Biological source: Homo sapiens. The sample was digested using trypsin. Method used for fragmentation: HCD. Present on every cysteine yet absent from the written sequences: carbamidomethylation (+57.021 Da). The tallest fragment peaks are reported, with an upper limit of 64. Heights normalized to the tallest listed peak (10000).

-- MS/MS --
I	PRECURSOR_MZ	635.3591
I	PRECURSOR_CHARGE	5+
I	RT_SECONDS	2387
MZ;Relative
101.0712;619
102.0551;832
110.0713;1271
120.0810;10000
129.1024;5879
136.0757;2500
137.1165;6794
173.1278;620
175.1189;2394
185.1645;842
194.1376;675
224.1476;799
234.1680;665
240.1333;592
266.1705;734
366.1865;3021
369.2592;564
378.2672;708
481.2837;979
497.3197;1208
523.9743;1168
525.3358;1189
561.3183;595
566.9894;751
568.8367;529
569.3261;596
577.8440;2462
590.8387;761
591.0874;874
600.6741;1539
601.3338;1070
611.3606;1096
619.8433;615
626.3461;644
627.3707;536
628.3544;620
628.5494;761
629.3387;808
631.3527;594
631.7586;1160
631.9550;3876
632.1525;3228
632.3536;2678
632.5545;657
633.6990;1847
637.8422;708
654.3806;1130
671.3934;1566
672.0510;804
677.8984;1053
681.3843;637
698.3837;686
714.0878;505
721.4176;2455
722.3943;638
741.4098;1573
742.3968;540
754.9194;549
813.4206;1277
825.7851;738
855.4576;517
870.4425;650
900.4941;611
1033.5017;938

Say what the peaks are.
175.12 is y1 +R; 266.17 is y4++ +SIR; 577.84 is y10++; 627.37 is y11++ +V; 677.90 is y12++ +T; 721.42 is y13++ +S; 481.28 is y13+++; 523.97 is y14+++ +K; 566.99 is y15+++ +E; 900.49 is y16++ +T; 600.67 is y16+++; 633.70 is y17+++ +V; 671.39 is y18+++ +I; 714.09 is y19+++ +K; 825.79 is y22+++ +N(deam)GY; 369.26 is b3 +RIV; 497.32 is b4 +Q; 611.36 is b5 +N; 698.38 is b6 +S; 813.42 is b7 +N(deam); 870.44 is b8 +G; 1033.50 is b9 +Y; 637.84 is b11++ +KI; 568.84 is y10-H2O++; 569.33 is y10-NH3++; 629.34 is b11-NH3++; 631.76 is parent-H2O^5; 631.96 is parent-NH3^5; 101.07 is imm Q; 102.06 is imm E; 136.08 is imm Y; 632.15 is parent-NH3^5 isotope; 632.35 is parent-NH3^5 2nd isotope; 632.55 is parent-NH3^5 3rd isotope

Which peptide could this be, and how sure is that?
RIVQNSN(deam)GYKIVTEKSTVPVRAAESIRR, very high

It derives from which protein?
UDP-glucose 6-dehydrogenase (UGDH, O60701), residues 115 to 142.

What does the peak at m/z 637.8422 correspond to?
The peak at m/z 637.8422 is assigned to b11++, which represents the first 11 residues (RIVQNSNGYKI), charge 2+.

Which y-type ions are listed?
y1, y4, y10, y11, y12, y13, y14, y15, y16, y17, y18, y19 and y22.

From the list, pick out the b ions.
b3, b4, b5, b6, b7, b8, b9 and b11.